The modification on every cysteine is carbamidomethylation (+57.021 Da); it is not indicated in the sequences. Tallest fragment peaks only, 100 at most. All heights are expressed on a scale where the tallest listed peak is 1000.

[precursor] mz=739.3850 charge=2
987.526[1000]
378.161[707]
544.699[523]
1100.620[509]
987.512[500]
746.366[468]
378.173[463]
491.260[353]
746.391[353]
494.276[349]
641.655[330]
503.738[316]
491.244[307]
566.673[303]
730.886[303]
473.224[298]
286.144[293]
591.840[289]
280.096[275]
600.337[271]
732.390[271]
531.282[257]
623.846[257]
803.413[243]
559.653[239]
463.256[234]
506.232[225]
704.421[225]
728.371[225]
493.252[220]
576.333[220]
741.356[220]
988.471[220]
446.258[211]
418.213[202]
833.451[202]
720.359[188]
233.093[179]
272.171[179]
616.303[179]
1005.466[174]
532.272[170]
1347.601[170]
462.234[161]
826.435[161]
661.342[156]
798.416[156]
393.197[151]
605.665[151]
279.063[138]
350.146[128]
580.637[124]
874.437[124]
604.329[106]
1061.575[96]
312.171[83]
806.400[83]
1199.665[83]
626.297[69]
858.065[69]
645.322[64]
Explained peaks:
378.161 → b(3)
418.213 → y(3)
463.256 → a(4)
491.244 → b(4)
531.282 → y(4)
576.333 → a(5)
600.337 → y(10) 2+
604.329 → b(5)
645.322 → y(5)
728.371 → y(6)-H2O
730.886 → p-NH3 2+
732.390 → b(6)
746.391 → y(6)
833.451 → b(7)
874.437 → y(7)
987.526 → y(8)
1100.620 → y(9)
1199.665 → y(10)
Ranked matches:
#1 YDVILQTNLDQR, 0.99
PTMs: none
Molecular formula: C64H104N18O22
Precursor mass error: -1.2 ppm
Matched intensity: 36%
From protein: Cation/multidrug efflux pump, AcrB family (acrB3, A0A0H3C7I8)
Position in protein: 756-767
Protein's organism: Caulobacter vibrioides
Observed mass: 1476.755 Da
Cleavage: one end was not made by the enzyme
Order taken from the database: Y1-D2, D10-R12

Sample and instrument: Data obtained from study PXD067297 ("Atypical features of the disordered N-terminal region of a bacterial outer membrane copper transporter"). Source organism: Caulobacter vibrioides NA1000. Sample details: strain: NA1000; medium: PYE. Digestion enzyme: trypsin. Spectra were acquired on timsTOF Pro.